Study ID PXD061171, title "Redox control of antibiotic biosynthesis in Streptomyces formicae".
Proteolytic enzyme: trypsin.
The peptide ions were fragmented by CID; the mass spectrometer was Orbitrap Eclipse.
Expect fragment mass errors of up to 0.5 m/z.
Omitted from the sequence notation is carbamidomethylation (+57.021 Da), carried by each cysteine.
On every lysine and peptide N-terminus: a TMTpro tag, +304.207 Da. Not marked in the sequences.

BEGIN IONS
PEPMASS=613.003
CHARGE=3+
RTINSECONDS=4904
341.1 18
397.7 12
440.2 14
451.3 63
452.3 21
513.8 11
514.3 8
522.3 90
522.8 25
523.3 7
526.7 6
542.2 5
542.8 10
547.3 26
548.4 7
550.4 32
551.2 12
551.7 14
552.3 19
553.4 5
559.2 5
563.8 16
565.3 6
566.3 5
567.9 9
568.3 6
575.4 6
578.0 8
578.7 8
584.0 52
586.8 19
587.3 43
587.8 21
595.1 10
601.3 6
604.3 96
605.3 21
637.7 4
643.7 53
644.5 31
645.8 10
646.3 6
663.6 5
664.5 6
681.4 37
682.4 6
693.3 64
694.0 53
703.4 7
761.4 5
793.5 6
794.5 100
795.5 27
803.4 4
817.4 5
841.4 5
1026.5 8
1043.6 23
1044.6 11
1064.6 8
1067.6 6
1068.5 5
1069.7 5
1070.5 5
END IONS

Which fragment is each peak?
547.3	y5
604.3	y6 +G
703.4	y7 +V
817.4	y8 +N
1043.6	y10 +PE
522.3	y10++
693.3	y13++ +TQL
681.4	b3 +FTQ
794.5	b4 +L
397.7	b4++
567.9	b7++ +PEN
645.8	b9++ +VG
587.3	y6-NH3
1026.5	y10-NH3
513.8	y10-NH3++ or y10-H2O++
548.4	y5 isotope
605.3	y6 isotope
682.4	b3 isotope
795.5	b4 isotope
1044.6	y10 isotope

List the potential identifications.
FTQLPENVGPFAGR, confident

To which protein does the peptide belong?
AAA+ ATPase domain-containing protein (KY5_5107c, A0A291QFB1), residues 238 to 251.